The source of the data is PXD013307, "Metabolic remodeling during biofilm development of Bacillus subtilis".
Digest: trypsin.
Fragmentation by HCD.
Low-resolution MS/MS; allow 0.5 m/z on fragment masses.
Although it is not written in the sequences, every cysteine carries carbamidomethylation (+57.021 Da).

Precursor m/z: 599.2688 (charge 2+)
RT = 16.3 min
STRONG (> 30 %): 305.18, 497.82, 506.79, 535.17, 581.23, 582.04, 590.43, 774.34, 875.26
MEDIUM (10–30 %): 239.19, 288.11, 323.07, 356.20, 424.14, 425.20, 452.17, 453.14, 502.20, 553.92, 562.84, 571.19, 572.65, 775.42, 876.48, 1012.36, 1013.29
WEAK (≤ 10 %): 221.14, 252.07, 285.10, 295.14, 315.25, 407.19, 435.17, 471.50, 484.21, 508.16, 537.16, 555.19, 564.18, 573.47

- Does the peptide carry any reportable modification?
  Nope.

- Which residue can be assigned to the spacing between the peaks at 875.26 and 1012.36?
  For a gap of 137.10, the match is histidine (H), with residue mass 137.06.

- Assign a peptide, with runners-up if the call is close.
  1. GQHTGYEYSR 99%

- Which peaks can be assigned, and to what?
  425.20,y3
774.34,y6
875.26,y7
1012.36,y8
506.79,y8++
323.07,b3
424.14,b4
537.16,y4-NH3
497.82,y8-H2O++
305.18,b3-H2O
295.14,a3
407.19,b4-NH3 or y3-H2O
590.43,precursor-H2O++
775.42,y6 iso1
1013.29,y8 iso1

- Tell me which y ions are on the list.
  y3, y6, y7 and y8.